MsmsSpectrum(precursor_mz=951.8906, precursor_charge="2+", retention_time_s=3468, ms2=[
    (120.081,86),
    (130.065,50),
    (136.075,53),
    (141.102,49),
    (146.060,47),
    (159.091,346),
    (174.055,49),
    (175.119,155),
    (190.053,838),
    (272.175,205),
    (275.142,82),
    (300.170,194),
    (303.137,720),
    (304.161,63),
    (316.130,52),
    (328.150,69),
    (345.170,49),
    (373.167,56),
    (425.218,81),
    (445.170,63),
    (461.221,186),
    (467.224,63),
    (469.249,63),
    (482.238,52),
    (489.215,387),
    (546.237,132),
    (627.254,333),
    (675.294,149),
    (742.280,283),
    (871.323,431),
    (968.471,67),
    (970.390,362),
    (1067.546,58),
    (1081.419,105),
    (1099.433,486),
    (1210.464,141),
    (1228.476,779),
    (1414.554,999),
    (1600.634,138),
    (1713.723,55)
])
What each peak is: 1414.554 [y10+], 190.053 [b1+], 1228.476 [y9+], 303.137 [b2+], 1099.433 [y8+], 871.323 [y6+], 489.215 [b3+], 970.390 [y7+], 159.091 [imm W], 627.254 [y4+], 742.280 [y5+], 272.175 [internal-LW-CO], 300.170 [internal-LW], 461.221 [a3+], 175.119 [y1+], 675.294 [b4+], 1210.464 [y9-H2O+], 1600.634 [y11+], 1081.419 [y8-H2O+], 275.142 [a2+], 425.218 [b3-CH4SO+], 467.224 [y3+], 304.161 [y2+], 445.170 [internal-WEE], 373.167 [internal-WW], 1713.723 [y12+], 136.075 [imm Y], 316.130 [internal-WE], 345.170 [internal-WW-CO]
Shortlist:
  (ac)-M(ox)LWWEEVEDC(cam)YER: near certain
Calculated monoisotopic mass: 1901.7600 Da | Error: +3.5 ppm | Share of listed intensity explained: 92% | Cleavages seen: 12 of 12 | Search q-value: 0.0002 | From protein: Dystrophin (DMD, P11532) | Location: 1-13 | Taxon: Homo sapiens | Measured neutral mass: 1901.767 Da | Order taken from the database: none

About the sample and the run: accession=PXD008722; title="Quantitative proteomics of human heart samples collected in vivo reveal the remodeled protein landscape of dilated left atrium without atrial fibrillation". Species of origin: Homo sapiens. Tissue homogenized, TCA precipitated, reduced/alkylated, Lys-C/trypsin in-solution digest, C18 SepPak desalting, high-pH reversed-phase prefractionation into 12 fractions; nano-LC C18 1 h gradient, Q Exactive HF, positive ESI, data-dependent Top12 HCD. Conditions of this sample: material: right atrium biopsy; clinical group: mitral valve regurgitation; fraction: 11. Protease used: trypsin. Spectra were acquired by HCD fragmentation.